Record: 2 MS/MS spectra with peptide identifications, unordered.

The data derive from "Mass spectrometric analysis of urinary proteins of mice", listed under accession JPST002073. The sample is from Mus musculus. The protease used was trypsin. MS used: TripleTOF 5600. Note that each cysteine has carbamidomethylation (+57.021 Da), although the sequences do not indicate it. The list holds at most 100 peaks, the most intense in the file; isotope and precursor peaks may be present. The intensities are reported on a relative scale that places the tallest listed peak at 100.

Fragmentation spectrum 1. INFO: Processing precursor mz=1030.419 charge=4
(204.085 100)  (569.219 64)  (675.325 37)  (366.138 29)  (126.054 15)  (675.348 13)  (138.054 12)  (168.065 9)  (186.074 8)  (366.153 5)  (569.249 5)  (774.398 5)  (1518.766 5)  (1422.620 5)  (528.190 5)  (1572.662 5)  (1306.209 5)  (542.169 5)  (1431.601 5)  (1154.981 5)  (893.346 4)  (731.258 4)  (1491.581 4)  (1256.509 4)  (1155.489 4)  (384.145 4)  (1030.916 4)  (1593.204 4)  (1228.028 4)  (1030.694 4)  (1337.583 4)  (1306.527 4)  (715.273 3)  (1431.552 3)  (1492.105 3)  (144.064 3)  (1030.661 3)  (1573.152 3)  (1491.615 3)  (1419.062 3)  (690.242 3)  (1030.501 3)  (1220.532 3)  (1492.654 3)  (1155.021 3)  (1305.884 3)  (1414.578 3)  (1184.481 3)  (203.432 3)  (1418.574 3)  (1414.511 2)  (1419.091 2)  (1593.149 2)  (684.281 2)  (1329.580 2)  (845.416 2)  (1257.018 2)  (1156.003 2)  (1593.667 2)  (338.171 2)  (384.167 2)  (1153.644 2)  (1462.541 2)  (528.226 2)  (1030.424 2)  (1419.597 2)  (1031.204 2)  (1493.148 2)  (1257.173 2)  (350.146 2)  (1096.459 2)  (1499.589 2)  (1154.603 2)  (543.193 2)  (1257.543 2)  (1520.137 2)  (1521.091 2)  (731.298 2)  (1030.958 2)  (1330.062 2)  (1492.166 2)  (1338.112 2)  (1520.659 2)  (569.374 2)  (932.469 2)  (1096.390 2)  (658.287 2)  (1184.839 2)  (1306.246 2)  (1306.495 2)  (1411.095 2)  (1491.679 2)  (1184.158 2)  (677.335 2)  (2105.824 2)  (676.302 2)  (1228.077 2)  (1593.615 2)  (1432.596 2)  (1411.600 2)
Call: FCYN(HexNAc6Hex4Fuc1)VSDCQSAVPGTMNR [0.90]
Monoisotopic mass: 4117.6219 Da
Measured neutral mass: 4117.647 Da
Annotated peaks:
m/z 138.054: ox HexNAc fragment
m/z 144.064: ox HexNAc fragment
m/z 168.065: ox HexNAc-2H2O
m/z 186.074: ox HexNAc-H2O
m/z 204.085: ox HexNAc
m/z 338.171: y6^2
m/z 366.138: ox HexHexNAc
m/z 528.190: ox Hex2HexNAc
m/z 658.287: y6-17
m/z 675.325: y6
m/z 684.281: b5
m/z 774.398: y7
m/z 845.416: y8
m/z 932.469: y9
m/z 1154.981: Y1^2
m/z 1155.489: Y1^2 13C
m/z 1220.532: y11
m/z 1228.028: Y1+Fuc^2
m/z 1256.509: Y2^2
m/z 1257.018: Y2^2 13C
m/z 1329.580: Y2+Fuc^2
m/z 1418.574: Y4^2
m/z 1422.620: y13
m/z 1431.552: b12
m/z 1499.589: Y5^2

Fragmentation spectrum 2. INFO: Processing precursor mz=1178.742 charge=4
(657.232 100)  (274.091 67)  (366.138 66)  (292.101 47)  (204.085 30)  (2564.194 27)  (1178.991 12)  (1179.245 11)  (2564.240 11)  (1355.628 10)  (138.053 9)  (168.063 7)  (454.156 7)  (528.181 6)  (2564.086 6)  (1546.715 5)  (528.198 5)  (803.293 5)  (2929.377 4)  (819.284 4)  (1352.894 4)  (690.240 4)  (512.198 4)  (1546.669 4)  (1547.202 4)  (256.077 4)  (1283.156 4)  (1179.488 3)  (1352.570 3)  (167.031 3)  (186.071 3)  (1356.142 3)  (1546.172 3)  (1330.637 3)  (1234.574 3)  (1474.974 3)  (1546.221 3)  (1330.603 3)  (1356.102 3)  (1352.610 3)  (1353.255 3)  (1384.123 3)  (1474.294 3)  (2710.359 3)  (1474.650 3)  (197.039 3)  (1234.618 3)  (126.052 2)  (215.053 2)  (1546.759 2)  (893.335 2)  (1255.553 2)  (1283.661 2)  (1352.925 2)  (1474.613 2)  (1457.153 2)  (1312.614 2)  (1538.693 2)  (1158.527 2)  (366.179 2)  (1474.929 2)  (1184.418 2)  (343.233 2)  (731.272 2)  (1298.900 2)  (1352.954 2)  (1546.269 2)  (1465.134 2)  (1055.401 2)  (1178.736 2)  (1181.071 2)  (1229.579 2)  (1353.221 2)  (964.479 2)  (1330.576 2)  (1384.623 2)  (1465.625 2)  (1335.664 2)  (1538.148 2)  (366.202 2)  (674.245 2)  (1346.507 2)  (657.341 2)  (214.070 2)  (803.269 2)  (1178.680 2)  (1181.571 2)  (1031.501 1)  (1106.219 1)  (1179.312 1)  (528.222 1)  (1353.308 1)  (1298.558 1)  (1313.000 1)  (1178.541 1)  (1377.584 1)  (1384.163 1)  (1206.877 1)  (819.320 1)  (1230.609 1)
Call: FVLLM(ox)TNCYATPSSN(HexNAc4Hex5Fuc1NeuAc2)STDPVK [0.90]
Monoisotopic mass: 4710.9332 Da
Protein match: Uromodulin (Umod, Q91X17)
Protein's organism: Mus musculus
Measured neutral mass: 4710.939 Da
Annotated peaks:
m/z 138.053: ox HexNAc fragment
m/z 168.063: ox HexNAc-2H2O
m/z 204.085: ox HexNAc
m/z 274.091: ox NeuAc-H2O
m/z 292.101: ox NeuAc
m/z 343.233: y3
m/z 366.138: ox HexHexNAc
m/z 512.198: ox HexHexNAcFuc
m/z 528.198: ox Hex2HexNAc
m/z 657.232: ox HexHexNAcNeuAc
m/z 1031.501: y10
m/z 1158.527: b9
m/z 1178.736: p^4
m/z 1181.071: Y0^2
m/z 1181.571: Y0^2 13C
m/z 1229.579: b10
m/z 1312.614: b11-18
m/z 1330.603: b11
m/z 1355.628: Y1+Fuc^2
m/z 1384.123: Y2^2
m/z 1384.623: Y2^2 13C
m/z 1457.153: Y2+Fuc^2
m/z 1546.172: Y4^2
m/z 1546.669: Y4^2 13C
m/z 2564.194: Y1